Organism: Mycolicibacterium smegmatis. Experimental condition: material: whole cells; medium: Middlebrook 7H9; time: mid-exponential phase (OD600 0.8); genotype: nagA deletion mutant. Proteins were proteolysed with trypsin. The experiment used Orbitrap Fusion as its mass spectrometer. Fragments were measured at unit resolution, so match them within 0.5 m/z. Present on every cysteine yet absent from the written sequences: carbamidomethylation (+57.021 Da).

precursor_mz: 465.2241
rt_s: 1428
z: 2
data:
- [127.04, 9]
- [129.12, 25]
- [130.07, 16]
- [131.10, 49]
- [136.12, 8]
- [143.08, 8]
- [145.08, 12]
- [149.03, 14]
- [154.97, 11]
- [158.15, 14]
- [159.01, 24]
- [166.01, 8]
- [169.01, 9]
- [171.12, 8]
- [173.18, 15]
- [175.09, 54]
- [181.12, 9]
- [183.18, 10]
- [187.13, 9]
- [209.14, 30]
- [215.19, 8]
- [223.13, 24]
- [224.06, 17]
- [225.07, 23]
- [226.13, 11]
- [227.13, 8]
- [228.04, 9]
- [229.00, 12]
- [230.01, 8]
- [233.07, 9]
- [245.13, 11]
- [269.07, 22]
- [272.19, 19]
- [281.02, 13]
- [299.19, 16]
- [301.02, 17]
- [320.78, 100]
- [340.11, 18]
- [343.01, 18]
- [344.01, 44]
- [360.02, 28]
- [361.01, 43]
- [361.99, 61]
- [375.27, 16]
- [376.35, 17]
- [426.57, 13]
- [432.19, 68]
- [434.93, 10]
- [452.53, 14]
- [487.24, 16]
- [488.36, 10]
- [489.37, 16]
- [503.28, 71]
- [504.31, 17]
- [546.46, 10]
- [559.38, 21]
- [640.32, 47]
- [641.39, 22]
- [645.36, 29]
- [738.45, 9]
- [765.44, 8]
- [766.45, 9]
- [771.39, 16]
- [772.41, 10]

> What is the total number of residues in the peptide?
The peptide has 8 residues.

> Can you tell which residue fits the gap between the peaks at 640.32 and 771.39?
The gap equals 131.07 and corresponds to methionine (M), which has a residue mass of 131.04.

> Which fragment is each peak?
{"175.09": "y1", "432.19": "y3", "503.28": "y4", "640.32": "y5", "320.78": "y5^2", "771.39": "y6", "131.10": "a2", "504.31": "y4 M+1", "641.39": "y5 M+1", "772.41": "y6 M+1"}

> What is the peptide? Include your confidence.
#1 SAMHAWAR	99%

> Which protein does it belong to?
Amino acid aldolase or racemase-like protein (D-serine dehydratase) (MSMEI_3698, I7G3L7), residues 357 to 364 (other genes whose proteins hold it: 1).

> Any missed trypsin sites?
Missed cleavages: none.

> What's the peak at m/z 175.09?
Ion y1 is the peak at m/z 175.09: the last residue (R), charge 1+.